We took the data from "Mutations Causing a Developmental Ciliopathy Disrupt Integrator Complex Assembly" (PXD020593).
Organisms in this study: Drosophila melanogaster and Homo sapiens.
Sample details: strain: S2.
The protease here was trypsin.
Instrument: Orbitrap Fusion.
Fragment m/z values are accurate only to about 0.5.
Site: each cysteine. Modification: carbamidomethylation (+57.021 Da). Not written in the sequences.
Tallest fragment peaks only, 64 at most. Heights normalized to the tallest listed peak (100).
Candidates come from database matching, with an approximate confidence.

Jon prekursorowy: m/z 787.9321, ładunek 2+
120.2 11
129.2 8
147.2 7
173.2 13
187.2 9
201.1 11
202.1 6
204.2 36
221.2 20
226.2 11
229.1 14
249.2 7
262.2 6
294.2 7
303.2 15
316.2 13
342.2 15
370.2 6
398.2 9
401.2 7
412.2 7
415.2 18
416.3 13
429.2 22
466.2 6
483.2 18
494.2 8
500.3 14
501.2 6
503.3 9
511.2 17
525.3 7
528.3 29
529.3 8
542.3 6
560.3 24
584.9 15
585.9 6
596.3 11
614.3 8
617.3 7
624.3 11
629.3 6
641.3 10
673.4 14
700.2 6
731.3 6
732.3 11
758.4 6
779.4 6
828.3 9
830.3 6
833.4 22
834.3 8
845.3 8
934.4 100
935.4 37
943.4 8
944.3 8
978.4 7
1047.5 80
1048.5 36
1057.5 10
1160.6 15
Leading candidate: VSNNLITCLGSLVGK (confidence 99%)
Mods: only the fixed ones
Molecular formula: C67H119N19O22S
Calculated monoisotopic mass: 1573.8498 Da
Explained intensity: 60%
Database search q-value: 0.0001
Protein match: Integrator complex subunit 1 (IntS1, Q9W1C5)
Protein positions: 1660-1674
Neutral mass: 1573.850 Da
Residues whose order the peaks leave open: V1-S2
Annotation: 147.2 = y1 +K, 204.2 = y2 +G, 303.2 = y3 +V, 416.3 = y4 +L, 503.3 = y5 +S, 560.3 = y6 +G, 673.4 = y7 +L, 833.4 = y8 +C, 934.4 = y9 +T, 1047.5 = y10 +I, 1160.6 = y11 +L, 187.2 = b2 +VS, 415.2 = b4 +NN, 528.3 = b5 +L, 641.3 = b6 +I, 542.3 = y6-H2O, 511.2 = b5-NH3, 624.3 = b6-NH3, 500.3 = a5, 398.2 = y4-H2O or b4-NH3, 529.3 = b5 iso1, 834.3 = y8 iso1, 935.4 = y9 iso1, 1048.5 = y10 iso1